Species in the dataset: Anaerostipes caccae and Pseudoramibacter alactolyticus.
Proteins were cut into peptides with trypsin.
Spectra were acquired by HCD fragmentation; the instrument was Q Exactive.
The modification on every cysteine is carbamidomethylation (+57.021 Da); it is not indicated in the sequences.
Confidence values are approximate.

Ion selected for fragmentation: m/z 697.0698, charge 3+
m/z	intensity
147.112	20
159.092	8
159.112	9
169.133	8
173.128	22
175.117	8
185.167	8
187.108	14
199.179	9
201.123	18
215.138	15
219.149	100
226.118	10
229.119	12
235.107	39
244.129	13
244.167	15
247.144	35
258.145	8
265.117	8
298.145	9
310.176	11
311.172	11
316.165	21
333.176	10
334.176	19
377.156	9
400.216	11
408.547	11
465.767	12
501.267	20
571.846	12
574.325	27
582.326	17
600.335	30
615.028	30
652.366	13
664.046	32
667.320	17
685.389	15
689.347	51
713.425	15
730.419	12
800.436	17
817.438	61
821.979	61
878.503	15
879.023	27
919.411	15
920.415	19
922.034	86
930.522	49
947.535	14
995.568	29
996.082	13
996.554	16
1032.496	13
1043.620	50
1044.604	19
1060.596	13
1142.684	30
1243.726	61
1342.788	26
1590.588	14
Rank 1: VFSIGDKVTVLIKDIQGEK (99%)
Modified residues: none
Chemical formula: C95H161N23O29
Calculated mass: 2088.1831 Da
Backbone bonds with an ion: 14 of 18
From protein: 4-hydroxy-3-methylbut-2-enyl diphosphate reductase (ispH, B0MJ43)
Protein positions: 512-530
Stretches of unproven order: G5-K7, I15-Q16, G17-E18
Ions assigned:
147.112	20	y1
159.092	8	none
159.112	9	none
169.133	8	none
173.128	22	SI-CO internal
175.117	8	none
185.167	8	none
187.108	14	none
199.179	9	none
201.123	18	SI internal
215.138	15	none
219.149	100	a2
226.118	10	none
229.119	12	DI internal
235.107	39	FS internal
244.129	13	DK internal
244.167	15	none
247.144	35	b2
258.145	8	y2-H2O
265.117	8	none
298.145	9	none
310.176	11	none
311.172	11	none
316.165	21	b3-H2O
333.176	10	y3
334.176	19	b3
377.156	9	none
400.216	11	y7-H2O^2
408.547	11	none
465.767	12	y8^2
501.267	20	none
571.846	12	y10^2
574.325	27	y5
582.326	17	none
600.335	30	none
615.028	30	none
652.366	13	none
664.046	32	y18^3
667.320	17	none
685.389	15	none
689.347	51	y6
713.425	15	none
730.419	12	none
800.436	17	none
817.438	61	y7
821.979	61	y15^2
878.503	15	y16^2
879.023	27	b16^2
919.411	15	none
920.415	19	none
922.034	86	y17^2
930.522	49	y8
947.535	14	b9
995.568	29	y18^2
996.082	13	none
996.554	16	none
1032.496	13	none
1043.620	50	y9
1044.604	19	none
1060.596	13	none
1142.684	30	y10
1243.726	61	y11
1342.788	26	y12
1590.588	14	none